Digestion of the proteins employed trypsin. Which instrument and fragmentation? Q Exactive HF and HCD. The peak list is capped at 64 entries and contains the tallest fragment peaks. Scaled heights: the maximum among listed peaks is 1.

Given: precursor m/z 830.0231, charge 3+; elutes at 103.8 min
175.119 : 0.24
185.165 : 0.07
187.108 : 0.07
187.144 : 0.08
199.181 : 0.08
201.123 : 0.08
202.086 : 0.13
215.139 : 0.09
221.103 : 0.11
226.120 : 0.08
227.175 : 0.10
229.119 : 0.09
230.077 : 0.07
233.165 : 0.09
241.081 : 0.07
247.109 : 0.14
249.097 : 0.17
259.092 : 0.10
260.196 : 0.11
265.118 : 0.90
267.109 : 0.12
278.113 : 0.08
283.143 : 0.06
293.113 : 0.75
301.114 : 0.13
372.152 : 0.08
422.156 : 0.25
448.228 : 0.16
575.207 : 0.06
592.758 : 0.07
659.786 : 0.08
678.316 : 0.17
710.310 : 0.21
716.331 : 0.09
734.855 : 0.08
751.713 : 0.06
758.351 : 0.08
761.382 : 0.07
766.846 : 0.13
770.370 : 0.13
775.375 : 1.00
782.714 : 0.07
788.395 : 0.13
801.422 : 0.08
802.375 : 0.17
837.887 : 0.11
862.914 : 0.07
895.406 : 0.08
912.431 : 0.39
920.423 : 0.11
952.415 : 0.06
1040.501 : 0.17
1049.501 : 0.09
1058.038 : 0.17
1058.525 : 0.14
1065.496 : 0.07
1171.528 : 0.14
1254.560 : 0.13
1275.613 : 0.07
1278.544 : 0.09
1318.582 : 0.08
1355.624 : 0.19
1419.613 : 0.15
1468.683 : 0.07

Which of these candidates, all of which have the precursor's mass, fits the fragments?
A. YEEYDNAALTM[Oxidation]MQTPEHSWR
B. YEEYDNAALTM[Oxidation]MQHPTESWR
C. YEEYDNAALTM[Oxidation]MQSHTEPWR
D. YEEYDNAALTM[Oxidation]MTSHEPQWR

The answer is B.

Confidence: strong
Fragment annotation:
175.119	y1
187.144	internal LT-CO
215.139	internal LT
230.077	internal DN
241.081	internal EE-H2O
259.092	internal EE
265.118	a2
293.113	b2
301.114	internal DNA
372.152	internal DNAA
422.156	b3
448.228	y3
659.786	y10^2
678.316	y5
710.310	y11^2
734.855	y12-CH4SO^2
758.351	y6-NH3
766.846	y12^2
770.370	y13-CH4SO^2
775.375	y6
802.375	y13^2
837.887	y14^2
895.406	y7-NH3
912.431	y7
920.423	y16-CH4SO^2
952.415	y16^2
1040.501	y8
1171.528	y9
1254.560	y10-CH4SO
1318.582	y10
1355.624	y11-CH4SO
1419.613	y11